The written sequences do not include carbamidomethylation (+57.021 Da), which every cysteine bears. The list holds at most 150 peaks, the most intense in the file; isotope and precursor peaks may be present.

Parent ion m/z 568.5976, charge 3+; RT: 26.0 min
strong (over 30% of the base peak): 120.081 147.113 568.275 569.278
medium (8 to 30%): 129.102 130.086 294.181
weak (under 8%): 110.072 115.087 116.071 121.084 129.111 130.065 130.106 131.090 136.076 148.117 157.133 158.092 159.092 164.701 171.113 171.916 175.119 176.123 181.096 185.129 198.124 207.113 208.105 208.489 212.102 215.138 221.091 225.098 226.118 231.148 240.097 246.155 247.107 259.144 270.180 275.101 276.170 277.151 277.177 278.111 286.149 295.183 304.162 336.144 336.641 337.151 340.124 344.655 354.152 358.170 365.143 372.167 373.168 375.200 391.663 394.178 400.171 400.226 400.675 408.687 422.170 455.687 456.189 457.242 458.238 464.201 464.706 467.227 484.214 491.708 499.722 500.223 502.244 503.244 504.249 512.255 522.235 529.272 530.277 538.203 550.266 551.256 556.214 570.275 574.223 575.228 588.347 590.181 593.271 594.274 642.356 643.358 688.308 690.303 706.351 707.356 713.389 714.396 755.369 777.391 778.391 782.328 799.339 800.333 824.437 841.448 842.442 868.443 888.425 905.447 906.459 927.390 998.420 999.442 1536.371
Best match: SFHSDPQQALAM[Oxidation]AER
Estimated confidence: confident, 99%
Other possibilities: none close
Formula: C71H110N22O25S
Mass error: -1.4 ppm
Share of listed intensity explained: 24%
Bond coverage: 11 of 14
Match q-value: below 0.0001
Neutral mass: 1702.771 Da
Stretches of unproven order: S1-H3, S4-D5
Explained peaks: [(110.072, "immonium H"), (120.081, "immonium F"), (121.084, "immonium F 13C"), (158.092, "y1-NH3"), (175.119, "y1"), (176.123, "y1 13C"), (207.113, "a2"), (286.149, "y2-H2O"), (304.162, "y2"), (336.144, "b6++"), (340.124, "internal HSD"), (354.152, "b3-H2O"), (358.170, "y3-NH3"), (372.167, "b3"), (373.168, "b3 13C"), (375.200, "y3"), (391.663, "b7-NH3++"), (400.171, "b7++"), (400.675, "b7++ 13C"), (455.687, "b8-NH3++"), (456.189, "b8-NH3++ 13C"), (458.238, "y4-CH4SO"), (464.201, "b8++"), (464.706, "b8++ 13C"), (499.722, "b9++"), (500.223, "b9++ 13C"), (522.235, "y4"), (529.272, "y5-CH4SO"), (530.277, "y5-CH4SO 13C"), (556.214, "b5-H2O"), (574.223, "b5"), (575.228, "b5 13C"), (593.271, "y5"), (594.274, "y5 13C"), (642.356, "y6-CH4SO"), (643.358, "y6-CH4SO 13C"), (706.351, "y6"), (707.356, "y6 13C"), (713.389, "y7-CH4SO"), (714.396, "y7-CH4SO 13C"), (777.391, "y7"), (778.391, "y7 13C"), (799.339, "b7"), (841.448, "y8-CH4SO"), (888.425, "y8-NH3"), (905.447, "y8"), (927.390, "b8"), (998.420, "b9")]

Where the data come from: Enzymatic digestion was performed using trypsin. MS2 spectra: HCD, acquired on Q Exactive.